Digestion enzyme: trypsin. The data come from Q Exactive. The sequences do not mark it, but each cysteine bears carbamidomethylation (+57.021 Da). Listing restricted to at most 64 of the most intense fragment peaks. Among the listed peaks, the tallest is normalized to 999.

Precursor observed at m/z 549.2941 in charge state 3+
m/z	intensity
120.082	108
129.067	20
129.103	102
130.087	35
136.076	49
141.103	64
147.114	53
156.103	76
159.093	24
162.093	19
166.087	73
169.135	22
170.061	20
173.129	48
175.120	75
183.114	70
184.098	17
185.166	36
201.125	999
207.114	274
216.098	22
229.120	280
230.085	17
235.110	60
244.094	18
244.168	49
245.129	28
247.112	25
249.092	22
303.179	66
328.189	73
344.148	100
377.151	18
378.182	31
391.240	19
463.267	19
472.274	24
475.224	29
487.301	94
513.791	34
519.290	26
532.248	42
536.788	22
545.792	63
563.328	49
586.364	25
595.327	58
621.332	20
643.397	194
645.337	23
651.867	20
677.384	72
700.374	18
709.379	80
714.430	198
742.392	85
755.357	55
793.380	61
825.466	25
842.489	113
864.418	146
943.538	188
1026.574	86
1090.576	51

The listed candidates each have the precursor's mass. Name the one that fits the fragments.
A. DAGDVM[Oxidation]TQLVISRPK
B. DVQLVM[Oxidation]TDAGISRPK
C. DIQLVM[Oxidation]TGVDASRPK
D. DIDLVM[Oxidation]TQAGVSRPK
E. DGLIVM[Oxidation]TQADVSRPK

D. b and y ions that find a matching peak: 4 for A, 3 for B, 6 for C, 15 for D and 5 for E.

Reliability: 99%
Annotated peaks: 129.067 = internal AG | 129.103 = y1-H2O | 130.087 = y1-NH3 | 147.114 = y1 | 201.125 = a2 | 229.120 = b2 | 244.168 = y2 | 247.112 = internal VM[Oxidation] | 249.092 = internal M[Oxidation]T | 328.189 = internal DLV | 344.148 = b3 | 377.151 = internal M[Oxidation]TQ | 463.267 = y9-H2O^2 | 472.274 = y9^2 | 475.224 = internal DLVM[Oxidation] | 487.301 = y4 | 513.791 = y10-CH4SO^2 | 536.788 = y10-H2O^2 | 545.792 = y10^2 | 563.328 = y11-CH4SO^2 | 595.327 = y11^2 | 643.397 = y6 | 651.867 = y12^2 | 677.384 = y13-CH4SO^2 | 700.374 = y13-H2O^2 | 709.379 = y13^2 | 714.430 = y7 | 825.466 = y8-NH3 | 842.489 = y8 | 943.538 = y9 | 1026.574 = y10-CH4SO | 1090.576 = y10